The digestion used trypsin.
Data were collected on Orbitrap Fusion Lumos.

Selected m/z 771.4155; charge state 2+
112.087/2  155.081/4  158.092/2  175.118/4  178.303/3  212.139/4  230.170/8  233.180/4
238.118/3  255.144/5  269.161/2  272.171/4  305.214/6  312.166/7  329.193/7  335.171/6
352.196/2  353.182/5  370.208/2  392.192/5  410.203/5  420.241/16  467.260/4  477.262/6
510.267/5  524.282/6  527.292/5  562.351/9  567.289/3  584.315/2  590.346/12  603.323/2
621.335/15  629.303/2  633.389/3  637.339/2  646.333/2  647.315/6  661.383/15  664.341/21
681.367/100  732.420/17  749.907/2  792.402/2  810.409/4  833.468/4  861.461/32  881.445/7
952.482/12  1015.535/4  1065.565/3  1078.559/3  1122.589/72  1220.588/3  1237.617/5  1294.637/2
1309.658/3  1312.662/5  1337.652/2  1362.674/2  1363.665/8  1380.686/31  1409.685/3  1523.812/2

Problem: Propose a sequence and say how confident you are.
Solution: (tmtpro)-N(deam)GLAAEPGPTGPR
Match probability: 99%
Not ruled out: none

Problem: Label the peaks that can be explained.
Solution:
m/z 175.118: y1 +R
m/z 272.171: y2 +P
m/z 329.193: y3 +G
m/z 527.292: y5 +PT
m/z 584.315: y6 +G
m/z 681.367: y7 +P
m/z 810.409: y8 +E
m/z 881.445: y9 +A
m/z 952.482: y10 +A
m/z 1065.565: y11 +L
m/z 1122.589: y12 +G
m/z 420.241: b1 +(tmtpro)-N(deam)
m/z 477.262: b2 +G
m/z 590.346: b3 +L
m/z 661.383: b4 +A
m/z 732.420: b5 +A
m/z 861.461: b6 +E
m/z 1015.535: b8 +PG
m/z 158.092: y1-17
m/z 255.144: y2-17
m/z 312.166: y3-17
m/z 510.267: y5-17
m/z 567.289: y6-17
m/z 664.341: y7-17
m/z 792.402: y8-18
m/z 524.282: y11-18^2+
m/z 562.351: a3
m/z 633.389: a4
m/z 833.468: a6
m/z 155.081: internal PG
m/z 353.182: internal PGPT
m/z 410.203: internal PGPTG
m/z 112.087: R-17 immonium
m/z 305.214: whole tag

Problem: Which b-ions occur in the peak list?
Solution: b1, b2, b3, b4, b5, b6 and b8.

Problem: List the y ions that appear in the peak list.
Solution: y1, y2, y3, y5, y6, y7, y8, y9, y10, y11 and y12.